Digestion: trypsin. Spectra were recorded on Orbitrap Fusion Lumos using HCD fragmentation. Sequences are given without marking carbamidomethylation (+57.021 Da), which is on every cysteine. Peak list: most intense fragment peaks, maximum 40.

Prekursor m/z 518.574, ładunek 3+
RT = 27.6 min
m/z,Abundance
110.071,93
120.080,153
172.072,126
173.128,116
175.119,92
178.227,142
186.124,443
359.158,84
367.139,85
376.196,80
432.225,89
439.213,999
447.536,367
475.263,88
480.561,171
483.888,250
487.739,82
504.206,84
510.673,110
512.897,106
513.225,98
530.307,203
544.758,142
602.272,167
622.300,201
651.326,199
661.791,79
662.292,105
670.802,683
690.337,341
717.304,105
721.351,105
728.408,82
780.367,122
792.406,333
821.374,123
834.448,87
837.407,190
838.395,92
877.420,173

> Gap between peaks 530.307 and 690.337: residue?
The separation is 160.030, consistent with cysteine (C) with carbamidomethylation at residue mass 160.031.

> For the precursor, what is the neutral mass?
1552.700 Da, obtained as 3 × (m/z − 1.00728).

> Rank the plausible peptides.
NVHDNHFCAVNAR (confident, 99%)

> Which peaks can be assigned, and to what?
y1 175.119 | y5 530.307 | y6 690.337 | y7 837.407 | y8^2 487.739 | y9^2 544.758 | y10^2 602.272 | y11^2 670.802 | y11^3 447.536 | y12^3 480.561 | b6 717.304 | b6^2 359.158 | y11-H2O^2 661.791 | y11-NH3^2 662.292 | a2 186.124 | prec-NH3^3 512.897 | int(HDN) 367.139 | imm. H 110.071 | imm. F 120.080
Likely also present: NGAGLM(+15.99)VNSR/2 at m/z 517.76, with b2 172.072 | y3 376.196 | y4 475.263 | y5 622.300 | y7 792.406